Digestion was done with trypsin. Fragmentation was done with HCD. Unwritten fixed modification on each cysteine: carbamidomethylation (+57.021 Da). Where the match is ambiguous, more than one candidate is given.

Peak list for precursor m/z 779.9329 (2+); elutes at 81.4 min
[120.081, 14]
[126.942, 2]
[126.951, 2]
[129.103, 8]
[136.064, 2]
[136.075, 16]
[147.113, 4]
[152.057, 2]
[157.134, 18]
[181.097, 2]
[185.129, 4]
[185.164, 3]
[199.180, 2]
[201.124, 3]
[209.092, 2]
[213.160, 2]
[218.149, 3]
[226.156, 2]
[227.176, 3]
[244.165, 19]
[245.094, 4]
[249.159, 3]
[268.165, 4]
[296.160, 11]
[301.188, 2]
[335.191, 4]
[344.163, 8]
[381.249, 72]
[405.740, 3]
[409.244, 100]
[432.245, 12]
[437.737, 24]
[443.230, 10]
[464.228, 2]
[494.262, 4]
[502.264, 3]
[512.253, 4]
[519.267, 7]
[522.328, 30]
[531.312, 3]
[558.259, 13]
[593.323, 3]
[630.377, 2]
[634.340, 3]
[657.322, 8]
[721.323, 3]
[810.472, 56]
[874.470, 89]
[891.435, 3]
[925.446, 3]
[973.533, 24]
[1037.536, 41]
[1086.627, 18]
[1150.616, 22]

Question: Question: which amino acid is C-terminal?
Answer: Lysine, K.

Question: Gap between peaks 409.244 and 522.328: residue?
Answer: gap=113.084; residue=leucine or isoleucine (L/I); residue mass=113.084

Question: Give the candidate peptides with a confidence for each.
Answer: (-17.03)-QLAILYPM(+15.99)VVDVAK
Estimated probability: 99%
Other contenders: none

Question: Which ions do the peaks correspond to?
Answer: y1-H2O = 129.103, Y immonium = 136.075, y1 = 147.113, int(LA-CO) = 157.134, int(LA) = 185.129, int(IL-CO) = 199.180, y2-NH3 = 201.124, y2 = 218.149, int(IL) = 227.176, int(PM(+15.99)) = 245.094, a3 = 268.165, b3 = 296.160, int(PM(+15.99)V) = 344.163, a4 = 381.249, y8-CH4SO++ = 405.740, b4 = 409.244, y4 = 432.245, y8++ = 437.737, int(PM(+15.99)VV) = 443.230, y9++ = 519.267, b5 = 522.328, y5 = 531.312, int(PM(+15.99)VVD) = 558.259, y6 = 630.377, int(PM(+15.99)VVDV) = 657.322, y8-CH4SO = 810.472, y8 = 874.470, y9-CH4SO = 973.533, y9 = 1037.536, y10 = 1150.616

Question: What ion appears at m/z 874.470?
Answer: What appears at m/z 874.470 is y8, namely the last 8 residues (PMVVDVAK), charge 1+.

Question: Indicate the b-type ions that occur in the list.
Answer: b3, b4 and b5.